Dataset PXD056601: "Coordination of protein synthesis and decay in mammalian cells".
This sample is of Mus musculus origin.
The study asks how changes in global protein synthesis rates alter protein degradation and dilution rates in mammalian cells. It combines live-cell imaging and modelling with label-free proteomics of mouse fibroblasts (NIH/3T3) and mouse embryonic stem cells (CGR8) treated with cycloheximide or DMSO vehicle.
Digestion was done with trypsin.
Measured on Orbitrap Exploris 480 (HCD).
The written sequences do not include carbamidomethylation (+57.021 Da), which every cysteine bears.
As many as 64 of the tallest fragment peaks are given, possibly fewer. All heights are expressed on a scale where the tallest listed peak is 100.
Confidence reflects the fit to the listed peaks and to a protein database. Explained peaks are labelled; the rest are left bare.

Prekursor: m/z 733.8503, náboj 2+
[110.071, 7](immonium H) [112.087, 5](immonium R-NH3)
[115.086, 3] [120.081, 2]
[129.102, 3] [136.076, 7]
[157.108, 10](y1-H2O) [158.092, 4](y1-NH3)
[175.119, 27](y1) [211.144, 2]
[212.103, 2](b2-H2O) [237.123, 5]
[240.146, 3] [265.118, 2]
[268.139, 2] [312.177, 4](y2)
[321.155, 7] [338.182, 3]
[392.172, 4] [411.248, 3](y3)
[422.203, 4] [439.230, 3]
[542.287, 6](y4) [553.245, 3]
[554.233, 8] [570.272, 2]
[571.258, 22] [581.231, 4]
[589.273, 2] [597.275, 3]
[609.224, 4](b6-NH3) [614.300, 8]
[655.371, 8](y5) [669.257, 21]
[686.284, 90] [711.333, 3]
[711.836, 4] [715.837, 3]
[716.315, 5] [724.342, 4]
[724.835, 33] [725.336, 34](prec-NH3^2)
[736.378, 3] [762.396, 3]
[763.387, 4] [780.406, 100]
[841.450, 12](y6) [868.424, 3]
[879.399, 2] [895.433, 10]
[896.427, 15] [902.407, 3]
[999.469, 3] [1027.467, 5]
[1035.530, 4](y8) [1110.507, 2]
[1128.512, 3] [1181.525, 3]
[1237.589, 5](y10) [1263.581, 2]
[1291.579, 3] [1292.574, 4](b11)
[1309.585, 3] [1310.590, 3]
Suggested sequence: QTSDGHWLMVHR (confidence 0.99)
Mods: none
Precursor mass error: -1.6 ppm
Bond coverage: 8 of 11
Species: Mus musculus
Order not fixed by the main ion series: Q1-T2, S3-D4, G5-H6
Another precursor seems to contribute: RQNGDDPLMTYR, 2+, precursor 733.35. Ions: 338.182 (y2), 439.230 (y3), 570.272 (y4), 571.258 (b5), 686.284 (b6), 780.406 (y6), 895.433 (y7), 896.427 (b8), 1027.467 (b9), 1128.512 (b10), 1181.525 (y10), 1291.579 (b11), 1309.585 (y11)